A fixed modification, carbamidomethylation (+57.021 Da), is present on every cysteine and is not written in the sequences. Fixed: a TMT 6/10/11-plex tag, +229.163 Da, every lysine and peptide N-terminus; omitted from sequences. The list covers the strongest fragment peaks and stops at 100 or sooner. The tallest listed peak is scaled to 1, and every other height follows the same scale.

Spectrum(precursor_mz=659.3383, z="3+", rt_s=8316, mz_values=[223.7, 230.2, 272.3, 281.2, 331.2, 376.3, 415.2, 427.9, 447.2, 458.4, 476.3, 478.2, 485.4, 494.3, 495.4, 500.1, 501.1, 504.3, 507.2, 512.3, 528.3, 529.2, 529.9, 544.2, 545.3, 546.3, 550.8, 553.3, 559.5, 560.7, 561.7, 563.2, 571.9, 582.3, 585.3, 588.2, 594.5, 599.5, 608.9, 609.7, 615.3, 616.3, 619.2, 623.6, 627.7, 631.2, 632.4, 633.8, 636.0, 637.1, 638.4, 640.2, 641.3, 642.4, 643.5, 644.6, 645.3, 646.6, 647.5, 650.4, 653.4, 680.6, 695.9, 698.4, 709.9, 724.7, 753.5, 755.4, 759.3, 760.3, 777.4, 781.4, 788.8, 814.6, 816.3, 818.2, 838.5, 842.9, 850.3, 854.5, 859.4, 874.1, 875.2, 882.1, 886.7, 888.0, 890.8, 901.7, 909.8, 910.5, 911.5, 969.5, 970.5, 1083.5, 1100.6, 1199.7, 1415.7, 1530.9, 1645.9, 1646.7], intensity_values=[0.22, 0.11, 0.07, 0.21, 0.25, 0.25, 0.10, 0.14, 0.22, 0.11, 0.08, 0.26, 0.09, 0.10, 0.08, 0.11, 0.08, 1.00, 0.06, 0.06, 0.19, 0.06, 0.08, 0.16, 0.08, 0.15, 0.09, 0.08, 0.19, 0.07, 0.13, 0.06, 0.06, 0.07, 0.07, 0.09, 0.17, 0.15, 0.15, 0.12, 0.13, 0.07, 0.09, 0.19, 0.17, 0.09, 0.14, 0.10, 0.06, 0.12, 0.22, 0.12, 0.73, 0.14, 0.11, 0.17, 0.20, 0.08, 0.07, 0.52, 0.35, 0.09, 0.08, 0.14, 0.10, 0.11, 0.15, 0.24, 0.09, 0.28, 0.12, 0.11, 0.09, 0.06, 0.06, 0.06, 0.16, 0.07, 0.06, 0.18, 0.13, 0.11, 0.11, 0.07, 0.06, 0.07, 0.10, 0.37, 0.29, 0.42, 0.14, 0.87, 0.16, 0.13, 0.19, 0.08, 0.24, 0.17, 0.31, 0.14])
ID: ANLIGGVDMVTDDDRR
How sure: 0.99
Next best: -
Theoretical neutral mass: 1974.9996 Da
Share of listed intensity explained: 48%
From protein: Fatty acid synthase (Fasn, P12785)
Location: 24-39
Organism: Rattus norvegicus
Observed mass: 1974.993 Da
Order not shown by the fragments: T11-D12
Labelled peaks: y3^2 (223.7); y4^2 (281.2); y2 (331.2); b2 (415.2); b8-H2O^2 (476.3); b8^2 (485.4); y8^2 (504.3); b3 (528.3); b3 M+1 (529.2); b9^2 (550.8); y9^2 (561.7); b4 (641.3); b4 M+1 (642.4); parent-H2O^3 (653.4); b5 (698.4); y13^2 (724.7); b6 (755.4); y6-H2O (759.3); y6-NH3 (760.3); y6 (777.4); y14^2 (781.4); b14-H2O^2 (814.6); y15^2 (838.5); b7 (854.5); y7-NH3 (859.4); b15^2 (901.7); b8 (969.5); b8 M+1 (970.5); b9 (1100.6); b10 (1199.7); b12 (1415.7); b13 (1530.9); b14 (1645.9); b14 M+1 (1646.7)

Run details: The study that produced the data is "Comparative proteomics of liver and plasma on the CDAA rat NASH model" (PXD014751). The origin of the sample is Rattus norvegicus. Recorded for this sample: strain: Han Wistar (RjHan:WI); time: 12 weeks on diet; diet: CDAA and CSAA animals mixed in one TMT plex. Proteins were digested with trypsin. Setup: Orbitrap Fusion Lumos, CID. Fragment tolerance: 0.5 m/z.